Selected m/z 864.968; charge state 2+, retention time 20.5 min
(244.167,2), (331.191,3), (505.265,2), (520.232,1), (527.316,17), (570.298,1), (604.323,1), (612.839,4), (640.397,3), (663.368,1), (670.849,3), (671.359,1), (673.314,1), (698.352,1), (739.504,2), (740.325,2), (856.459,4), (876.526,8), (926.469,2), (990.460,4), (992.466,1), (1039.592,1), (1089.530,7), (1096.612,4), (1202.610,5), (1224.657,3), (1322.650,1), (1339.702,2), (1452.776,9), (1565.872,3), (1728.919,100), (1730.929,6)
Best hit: YLLDQGYHVIPVSPK (prob. 0.99)
Mods: none
Identified fragments: 244.167 (y2), 331.191 (y3), 505.265 (b4), 527.316 (y5), 604.323 (y11-NH3(2+)), 612.839 (y11(2+)), 640.397 (y6), 673.314 (b6-NH3), 856.459 (precursor-NH3(2+)), 876.526 (y8), 990.460 (b8), 1039.592 (y9), 1089.530 (b9), 1096.612 (y10), 1202.610 (b10), 1224.657 (y11), 1322.650 (y12-NH3), 1339.702 (y12), 1452.776 (y13), 1565.872 (y14), 1728.919 (precursor)

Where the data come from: Digestion enzyme: trypsin. Acquisition instrument: timsTOF Pro.